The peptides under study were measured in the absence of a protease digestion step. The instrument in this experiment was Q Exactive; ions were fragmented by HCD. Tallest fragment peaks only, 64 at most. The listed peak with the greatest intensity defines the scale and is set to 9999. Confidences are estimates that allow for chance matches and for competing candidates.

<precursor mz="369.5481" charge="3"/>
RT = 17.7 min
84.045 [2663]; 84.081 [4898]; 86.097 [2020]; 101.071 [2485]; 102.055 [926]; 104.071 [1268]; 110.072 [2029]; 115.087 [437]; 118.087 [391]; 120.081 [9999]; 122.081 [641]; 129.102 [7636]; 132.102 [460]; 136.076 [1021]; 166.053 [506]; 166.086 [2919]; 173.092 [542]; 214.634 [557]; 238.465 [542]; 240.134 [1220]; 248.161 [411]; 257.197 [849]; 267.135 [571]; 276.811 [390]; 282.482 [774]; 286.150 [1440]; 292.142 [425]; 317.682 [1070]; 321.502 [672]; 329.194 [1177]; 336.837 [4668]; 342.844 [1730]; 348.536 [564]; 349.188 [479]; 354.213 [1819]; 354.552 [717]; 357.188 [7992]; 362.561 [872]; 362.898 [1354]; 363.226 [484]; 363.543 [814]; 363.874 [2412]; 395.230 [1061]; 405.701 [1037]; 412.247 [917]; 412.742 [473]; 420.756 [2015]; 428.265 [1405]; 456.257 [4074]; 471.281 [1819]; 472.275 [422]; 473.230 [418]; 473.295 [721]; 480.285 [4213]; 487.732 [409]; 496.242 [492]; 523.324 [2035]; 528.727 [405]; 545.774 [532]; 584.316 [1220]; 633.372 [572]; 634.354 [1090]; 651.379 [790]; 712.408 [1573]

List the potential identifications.
REAVQKKTF (near certain)

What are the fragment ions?
* 84.045 = imm(E-H2O)
* 84.081 = imm(K-NH3)
* 101.071 = imm(Q)
* 102.055 = imm(E)
* 120.081 = imm(F)
* 166.086 = y1
* 257.197 = internal KK
* 267.135 = y2
* 286.150 = b2
* 317.682 = y5-NH3 2+
* 329.194 = a3
* 357.188 = b3
* 363.543 = p-H2O 3+
* 363.874 = p-NH3 3+
* 395.230 = y3
* 412.247 = b7-NH3 2+
* 420.756 = b7 2+
* 456.257 = b4
* 471.281 = b8 2+
* 523.324 = y4
* 584.316 = b5
* 633.372 = y5-H2O
* 634.354 = y5-NH3
* 651.379 = y5
* 712.408 = b6

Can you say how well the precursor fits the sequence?
The calculated m/z is 369.5487, so the error is -1.7 ppm.

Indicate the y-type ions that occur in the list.
y1, y2, y3, y4 and y5.

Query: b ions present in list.
b2, b3, b4, b5, b6, b7 and b8.